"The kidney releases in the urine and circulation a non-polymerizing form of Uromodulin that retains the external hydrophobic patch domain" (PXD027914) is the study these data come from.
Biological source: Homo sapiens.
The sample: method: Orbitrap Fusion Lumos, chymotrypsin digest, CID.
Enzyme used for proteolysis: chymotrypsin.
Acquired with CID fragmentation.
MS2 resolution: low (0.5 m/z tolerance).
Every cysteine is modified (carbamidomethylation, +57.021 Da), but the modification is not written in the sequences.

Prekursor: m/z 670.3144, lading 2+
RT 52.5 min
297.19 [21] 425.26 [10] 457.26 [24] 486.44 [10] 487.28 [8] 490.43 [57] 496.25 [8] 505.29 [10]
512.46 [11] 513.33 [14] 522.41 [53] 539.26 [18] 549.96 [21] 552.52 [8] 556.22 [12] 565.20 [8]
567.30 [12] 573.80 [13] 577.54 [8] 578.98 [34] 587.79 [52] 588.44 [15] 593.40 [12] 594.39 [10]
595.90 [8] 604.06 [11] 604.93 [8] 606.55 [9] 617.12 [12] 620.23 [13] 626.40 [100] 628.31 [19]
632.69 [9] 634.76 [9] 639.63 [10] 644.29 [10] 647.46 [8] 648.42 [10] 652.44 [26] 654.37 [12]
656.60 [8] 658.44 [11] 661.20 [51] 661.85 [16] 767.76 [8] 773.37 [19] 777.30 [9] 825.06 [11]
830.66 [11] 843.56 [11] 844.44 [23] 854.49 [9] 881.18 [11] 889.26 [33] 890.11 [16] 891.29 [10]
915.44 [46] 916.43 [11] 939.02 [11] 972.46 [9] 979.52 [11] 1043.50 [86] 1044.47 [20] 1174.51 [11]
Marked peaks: 297.19 = y2+ +MF; 425.26 = y4+ +GA; 496.25 = y5+ +A; 567.30 = y6+ +A; 854.49 = y9+ +GTE; 556.22 = y11++ +EK; 644.29 = b6+; 773.37 = b7+ +E; 844.44 = b8+ +A; 915.44 = b9+ +A; 972.46 = b10+ +G; 1043.50 = b11+ +A; 522.41 = b11++; 1174.51 = b12+ +M; 587.79 = b12++; 626.40 = b6-H2O+; 661.20 = precursor-H2O++; 916.43 = b9+ 13C; 1044.47 = b11+ 13C
Assignment: IDEKGTEAAGAMF
Match probability: 0.99
Elemental formula: C57H90N14O21S
Calculated mass: 1338.6126 Da
Precursor mass error: +1.3 ppm
Intensity explained: 48%
Bond coverage: 9 of 12
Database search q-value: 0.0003
Protein: Alpha-1-antitrypsin (SERPINA1, P01009)
Termini: one end was not made by the enzyme